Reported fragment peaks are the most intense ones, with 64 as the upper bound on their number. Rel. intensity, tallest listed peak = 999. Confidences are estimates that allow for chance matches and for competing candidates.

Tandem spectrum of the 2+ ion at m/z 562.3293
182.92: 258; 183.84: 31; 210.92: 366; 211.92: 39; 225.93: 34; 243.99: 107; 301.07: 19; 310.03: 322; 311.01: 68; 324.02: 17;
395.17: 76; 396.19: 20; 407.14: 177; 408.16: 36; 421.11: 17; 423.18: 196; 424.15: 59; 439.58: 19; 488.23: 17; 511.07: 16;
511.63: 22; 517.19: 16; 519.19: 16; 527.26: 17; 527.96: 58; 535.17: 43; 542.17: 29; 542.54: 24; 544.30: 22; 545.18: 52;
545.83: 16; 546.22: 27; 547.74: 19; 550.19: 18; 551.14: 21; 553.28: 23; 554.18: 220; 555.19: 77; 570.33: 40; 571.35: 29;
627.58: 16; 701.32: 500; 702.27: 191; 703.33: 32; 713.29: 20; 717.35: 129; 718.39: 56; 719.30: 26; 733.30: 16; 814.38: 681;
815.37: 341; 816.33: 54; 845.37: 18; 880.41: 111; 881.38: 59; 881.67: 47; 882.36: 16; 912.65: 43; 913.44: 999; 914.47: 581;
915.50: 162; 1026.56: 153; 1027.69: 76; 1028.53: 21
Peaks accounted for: 210.92 -> b2 | 243.99 -> y2 | 310.03 -> b3 | 395.17 -> a4 | 407.14 -> y3 | 408.16 -> y3 iso1 | 423.18 -> b4 | 424.15 -> b4 iso1 | 554.18 -> y4 | 555.19 -> y4 iso1 | 570.33 -> b5 | 701.32 -> y5 | 702.27 -> y5 iso1 | 717.35 -> b6 | 718.39 -> b6 iso1 | 814.38 -> y6 | 815.37 -> y6 iso1 | 880.41 -> b7 | 881.38 -> b7 iso1 | 913.44 -> y7 | 914.47 -> y7 iso1 | 1026.56 -> y8 | 1027.69 -> y8 iso1
Likeliest peptide: PLVLFFYPK
ID confidence: 0.99
Lower-ranked matches: none close
Modified residues: none
Calculated mass: 1122.6478 Da
Explained intensity: 79%
Bonds covered: 7 of 8
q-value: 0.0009
Neutral mass: 1122.644 Da

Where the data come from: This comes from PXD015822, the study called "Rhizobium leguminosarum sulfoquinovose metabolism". Sample from Rhizobium cf. leguminosarum. The protease here was trypsin. The peptide ions were fragmented by CID; the mass spectrometer was LTQ Orbitrap Elite. Expect fragment mass errors of up to 0.5 m/z.